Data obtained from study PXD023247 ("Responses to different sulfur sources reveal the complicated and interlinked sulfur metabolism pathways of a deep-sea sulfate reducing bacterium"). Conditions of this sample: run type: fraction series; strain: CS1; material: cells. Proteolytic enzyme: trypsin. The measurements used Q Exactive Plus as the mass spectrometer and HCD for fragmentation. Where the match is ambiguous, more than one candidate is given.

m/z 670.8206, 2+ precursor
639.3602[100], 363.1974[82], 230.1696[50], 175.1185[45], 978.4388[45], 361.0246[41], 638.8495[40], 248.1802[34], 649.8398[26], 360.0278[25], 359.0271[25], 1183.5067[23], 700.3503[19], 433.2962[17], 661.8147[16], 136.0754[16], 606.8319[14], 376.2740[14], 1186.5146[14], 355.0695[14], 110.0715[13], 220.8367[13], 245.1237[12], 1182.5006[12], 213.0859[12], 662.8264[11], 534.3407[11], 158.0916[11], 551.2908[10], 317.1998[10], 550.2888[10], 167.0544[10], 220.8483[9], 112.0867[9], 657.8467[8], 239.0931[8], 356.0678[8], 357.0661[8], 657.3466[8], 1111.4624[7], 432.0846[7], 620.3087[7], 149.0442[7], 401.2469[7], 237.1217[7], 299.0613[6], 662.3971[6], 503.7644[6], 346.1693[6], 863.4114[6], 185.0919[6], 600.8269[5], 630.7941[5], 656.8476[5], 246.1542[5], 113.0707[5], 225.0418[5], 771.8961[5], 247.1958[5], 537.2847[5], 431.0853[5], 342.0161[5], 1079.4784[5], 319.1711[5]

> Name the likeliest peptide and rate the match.
(tmt)-SGYYYDTSR
Estimated confidence: high, 99%

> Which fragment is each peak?
- immonium R-17, 112.0867
- immonium Y, 136.0754
- y1-17, 158.0916
- y1, 175.1185
- intact tag, 230.1696
- y2-17, 245.1237
- b1, 317.1998
- y3-17, 346.1693
- y3, 363.1974
- b3, 537.2847
- p-18^2, 661.8147
- b4, 700.3503
- b5, 863.4114
- b6, 978.4388
- b7, 1079.4784

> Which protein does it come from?
asparagine synthase (glutamine-hydrolyzing) (E8L03_19605, A0ABX6NJZ8), residues 14 to 22.

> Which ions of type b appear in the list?
b1, b3, b4, b5, b6 and b7.

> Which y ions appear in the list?
y1 and y3.

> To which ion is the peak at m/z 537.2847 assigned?
The ion b3 gives the peak at m/z 537.2847; it corresponds to the first 3 residues (SGY), charge 1+.